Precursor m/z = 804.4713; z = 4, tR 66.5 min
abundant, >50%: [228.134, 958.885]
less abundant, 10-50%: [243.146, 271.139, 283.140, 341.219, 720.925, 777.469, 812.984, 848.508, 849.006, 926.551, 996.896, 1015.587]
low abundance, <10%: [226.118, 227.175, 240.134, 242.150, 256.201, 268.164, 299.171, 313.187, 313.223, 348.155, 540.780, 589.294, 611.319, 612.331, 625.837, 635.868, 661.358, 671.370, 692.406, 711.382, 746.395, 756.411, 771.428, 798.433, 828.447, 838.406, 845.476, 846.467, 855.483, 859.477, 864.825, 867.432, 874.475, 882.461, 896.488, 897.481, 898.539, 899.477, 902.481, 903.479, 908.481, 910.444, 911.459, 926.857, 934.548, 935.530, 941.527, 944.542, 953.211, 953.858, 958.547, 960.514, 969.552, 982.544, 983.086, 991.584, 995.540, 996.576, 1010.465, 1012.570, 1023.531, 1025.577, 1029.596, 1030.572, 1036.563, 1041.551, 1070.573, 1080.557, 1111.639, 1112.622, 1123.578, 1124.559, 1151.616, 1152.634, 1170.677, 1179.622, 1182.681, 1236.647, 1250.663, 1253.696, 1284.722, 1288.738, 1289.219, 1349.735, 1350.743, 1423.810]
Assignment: (+57.02)-LGLPGQPRSTWLGVAALGLAAVALGTVAWRR
Confidence: very likely
PTMs: carbamidomethylation on the N-terminus
Theoretical neutral mass: 3213.8251 Da
Precursor mass error: +9.6 ppm
Share of listed intensity explained: 58%
Backbone bonds with an ion: 15 of 30
Observed mass: 3213.856 Da
Order taken from the database: P4-Q6, P7-W11, G13-V14, A20-V22, G25-R31
Peak annotations:
ion	m/z
y7	845.48
y8	958.55
y9	1029.60
y12++	635.87
y13++	692.41
y14++	720.93
y15++	777.47
y16++	812.98
y17++	848.51
y19++	926.55
y20++	983.09
y25+++	864.83
y28+++	958.89
y29+++	996.58
y30+++	1015.59
b2	228.13
b3	341.22
b11	1250.66
b11++	625.84
y6-NH3	771.43
y7-NH3	828.45
y8-NH3	941.53
y9-NH3	1012.57
y10-NH3	1111.64
y11-NH3	1182.68
y12-NH3	1253.70
y14-NH3	1423.81
b8-NH3	859.48
a3	313.22
int(QP)	226.12
int(VAA)	242.15
int(GLP)	268.16
int(PGQ)	283.14
int(GVAA)	299.17
int(AALG)	313.19
y17++ M+1	849.01

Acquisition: Sample conditions: genotype: wild type. Enzymatic digestion was performed using trypsin. How were the ions fragmented? By HCD.